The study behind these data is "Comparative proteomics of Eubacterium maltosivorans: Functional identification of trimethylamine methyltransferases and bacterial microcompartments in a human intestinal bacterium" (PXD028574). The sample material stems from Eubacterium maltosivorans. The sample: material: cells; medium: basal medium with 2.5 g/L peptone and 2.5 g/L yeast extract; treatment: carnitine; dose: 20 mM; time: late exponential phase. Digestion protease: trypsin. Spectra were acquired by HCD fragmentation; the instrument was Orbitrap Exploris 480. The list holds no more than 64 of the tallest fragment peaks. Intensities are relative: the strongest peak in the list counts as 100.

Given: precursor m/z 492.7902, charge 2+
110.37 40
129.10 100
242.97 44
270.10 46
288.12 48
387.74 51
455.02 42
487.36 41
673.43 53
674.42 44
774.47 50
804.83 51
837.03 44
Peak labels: 487.36 = y4, 673.43 = y6, 774.47 = y7, 387.74 = y7(2+), 129.10 = y1-H2O, 288.12 = internal TGE
Shortlist:
1) [Gln->pyro-Glu]-QVTGEVLKK	very likely
Modifications: cyclisation to pyroglutamate on the N-terminus; Error: +0.7 ppm; Intensity explained: 53%; Backbone bonds with an ion: 3 of 8; From protein: N-acetyl-gamma-glutamyl-phosphate reductase (argC, A0A4P9C4X8); Order not shown by the fragments: Q1-V2, G4-E5, V6-K9